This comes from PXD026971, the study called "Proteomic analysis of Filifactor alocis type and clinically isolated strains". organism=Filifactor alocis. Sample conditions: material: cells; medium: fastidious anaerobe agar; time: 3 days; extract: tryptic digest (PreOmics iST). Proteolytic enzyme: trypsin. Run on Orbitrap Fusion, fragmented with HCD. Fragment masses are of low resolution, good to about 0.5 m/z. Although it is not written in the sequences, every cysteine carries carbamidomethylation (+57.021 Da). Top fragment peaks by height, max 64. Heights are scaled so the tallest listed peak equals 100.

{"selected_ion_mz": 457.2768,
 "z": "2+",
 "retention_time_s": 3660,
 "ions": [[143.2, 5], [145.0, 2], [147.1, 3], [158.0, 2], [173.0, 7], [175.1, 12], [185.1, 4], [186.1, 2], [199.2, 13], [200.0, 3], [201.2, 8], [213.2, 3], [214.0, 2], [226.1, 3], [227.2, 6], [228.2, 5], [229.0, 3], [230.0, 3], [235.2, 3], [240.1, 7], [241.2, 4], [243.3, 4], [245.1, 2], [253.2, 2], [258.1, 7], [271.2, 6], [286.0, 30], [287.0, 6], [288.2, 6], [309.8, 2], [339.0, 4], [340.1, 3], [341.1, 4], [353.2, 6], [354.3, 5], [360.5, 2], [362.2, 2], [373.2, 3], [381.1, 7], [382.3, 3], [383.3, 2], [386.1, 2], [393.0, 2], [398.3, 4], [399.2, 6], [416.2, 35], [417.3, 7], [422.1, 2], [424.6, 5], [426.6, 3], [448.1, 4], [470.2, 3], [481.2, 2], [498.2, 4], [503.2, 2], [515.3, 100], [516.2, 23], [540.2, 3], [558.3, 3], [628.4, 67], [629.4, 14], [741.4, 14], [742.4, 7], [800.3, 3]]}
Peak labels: 145.0 = a2, 158.0 = y1-NH3, 173.0 = b2, 175.1 = y1, 271.2 = y2-NH3, 286.0 = b3, 288.2 = y2, 381.1 = b4-H2O, 416.2 = y3, 417.3 = y3 isotope, 515.3 = y4, 516.2 = y4 isotope, 628.4 = y5, 629.4 = y5 isotope, 741.4 = y6, 742.4 = y6 isotope
Match: GDLLVQIR
Conf.: 99%
Elemental formula: C40H72N12O12
Precursor mass error: -0.2 ppm
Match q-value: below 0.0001
Protein's organism: Filifactor alocis
Measured neutral mass: 912.539 Da